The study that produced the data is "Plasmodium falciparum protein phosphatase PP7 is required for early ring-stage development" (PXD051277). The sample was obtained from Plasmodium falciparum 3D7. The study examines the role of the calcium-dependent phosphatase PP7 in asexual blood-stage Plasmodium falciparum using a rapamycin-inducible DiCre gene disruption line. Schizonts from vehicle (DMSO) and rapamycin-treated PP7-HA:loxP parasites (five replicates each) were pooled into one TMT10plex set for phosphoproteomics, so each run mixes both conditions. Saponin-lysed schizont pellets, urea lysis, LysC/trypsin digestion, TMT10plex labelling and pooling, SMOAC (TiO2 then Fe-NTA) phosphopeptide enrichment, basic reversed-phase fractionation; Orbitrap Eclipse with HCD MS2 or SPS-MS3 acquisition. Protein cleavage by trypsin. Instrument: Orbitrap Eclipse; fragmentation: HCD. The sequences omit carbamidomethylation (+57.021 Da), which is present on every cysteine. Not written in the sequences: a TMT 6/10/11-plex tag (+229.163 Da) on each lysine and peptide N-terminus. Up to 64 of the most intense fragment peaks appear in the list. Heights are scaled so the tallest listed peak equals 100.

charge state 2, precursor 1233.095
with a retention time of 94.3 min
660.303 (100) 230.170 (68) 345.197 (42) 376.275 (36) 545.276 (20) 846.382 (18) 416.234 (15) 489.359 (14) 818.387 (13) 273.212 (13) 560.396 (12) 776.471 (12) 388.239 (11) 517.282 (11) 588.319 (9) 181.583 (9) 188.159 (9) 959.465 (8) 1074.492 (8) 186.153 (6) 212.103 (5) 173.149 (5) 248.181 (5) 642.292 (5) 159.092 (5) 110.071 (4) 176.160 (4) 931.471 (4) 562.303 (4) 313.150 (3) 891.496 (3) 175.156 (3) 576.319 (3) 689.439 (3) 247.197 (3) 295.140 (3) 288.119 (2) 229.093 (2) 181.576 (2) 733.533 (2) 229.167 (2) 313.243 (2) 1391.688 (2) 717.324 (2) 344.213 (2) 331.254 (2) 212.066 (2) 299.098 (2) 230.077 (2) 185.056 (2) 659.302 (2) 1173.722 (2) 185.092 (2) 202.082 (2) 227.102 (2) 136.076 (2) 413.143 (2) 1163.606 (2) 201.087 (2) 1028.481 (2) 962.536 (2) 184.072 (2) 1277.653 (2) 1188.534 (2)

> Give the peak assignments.
m/z 376.28: y1 +K
m/z 489.36: y2 +L
m/z 560.40: y3 +A
m/z 689.44: y4 +E
m/z 776.47: y5 +S
m/z 891.50: y6 +D
m/z 962.54: y7 +A
m/z 1163.61: y9 +SN
m/z 1277.65: y10 +N
m/z 1391.69: y11 +N
m/z 345.20: b1 +D
m/z 416.23: b2 +A
m/z 545.28: b3 +E
m/z 660.30: b4 +D
m/z 846.38: b5 +W
m/z 959.47: b6 +L
m/z 1074.49: b7 +N[+0.9840]
m/z 1188.53: b8 +N
m/z 642.29: b4-H2O
m/z 388.24: a2
m/z 517.28: a3
m/z 818.39: a5
m/z 931.47: a6
m/z 184.07: int. NS-H2O
m/z 201.09: int. AE
m/z 202.08: int. NS
m/z 229.09: int. NN
m/z 230.08: int. N[+0.9840]N
m/z 288.12: int. SEA
m/z 159.09: imm. W
m/z 230.17: whole tag

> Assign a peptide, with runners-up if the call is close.
DAEDWLN[+0.9840]NNSNADSEALK
Certainty: 99%

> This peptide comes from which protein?
Endoplasmic reticulum chaperone BIP (BIP, P12794), residues 223 to 240 (not unique: other genes encoding it, 1).

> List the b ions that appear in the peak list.
b1, b2, b3, b4, b5, b6, b7 and b8.

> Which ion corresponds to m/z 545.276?
It is b3 at m/z 545.276: the first 3 residues (DAE), charge 1+.